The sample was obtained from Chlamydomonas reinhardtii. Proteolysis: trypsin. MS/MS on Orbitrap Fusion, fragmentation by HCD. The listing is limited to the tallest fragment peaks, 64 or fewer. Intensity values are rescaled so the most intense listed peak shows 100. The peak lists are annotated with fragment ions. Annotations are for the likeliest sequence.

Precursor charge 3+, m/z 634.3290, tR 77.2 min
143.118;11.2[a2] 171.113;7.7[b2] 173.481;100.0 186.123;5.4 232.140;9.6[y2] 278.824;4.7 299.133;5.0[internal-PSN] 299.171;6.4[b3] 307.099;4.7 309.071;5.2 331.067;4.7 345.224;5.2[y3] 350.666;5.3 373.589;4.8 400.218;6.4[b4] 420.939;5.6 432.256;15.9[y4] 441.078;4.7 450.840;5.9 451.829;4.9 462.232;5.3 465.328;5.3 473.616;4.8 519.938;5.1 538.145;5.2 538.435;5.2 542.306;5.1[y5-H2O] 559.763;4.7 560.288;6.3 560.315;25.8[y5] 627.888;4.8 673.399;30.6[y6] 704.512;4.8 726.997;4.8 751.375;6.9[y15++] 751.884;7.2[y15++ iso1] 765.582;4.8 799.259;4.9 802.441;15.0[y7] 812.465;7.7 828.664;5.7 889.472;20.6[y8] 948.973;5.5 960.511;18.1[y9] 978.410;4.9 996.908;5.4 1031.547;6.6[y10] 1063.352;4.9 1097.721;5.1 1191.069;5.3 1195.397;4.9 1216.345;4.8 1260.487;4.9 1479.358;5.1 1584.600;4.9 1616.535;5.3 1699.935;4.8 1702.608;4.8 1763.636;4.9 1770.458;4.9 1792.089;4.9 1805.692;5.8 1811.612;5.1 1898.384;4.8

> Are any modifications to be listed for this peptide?
Modifications to report: none.

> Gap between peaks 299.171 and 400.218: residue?
For a gap of 101.047, the match is threonine (T), with residue mass 101.048.

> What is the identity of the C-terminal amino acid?
R, that is, arginine.

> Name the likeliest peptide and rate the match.
AVQTPSNATAASELQSLGR (secure)

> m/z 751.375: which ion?
That peak, m/z 751.375, is y15++: the last 15 residues (PSNATAASELQSLGR), charge 2+.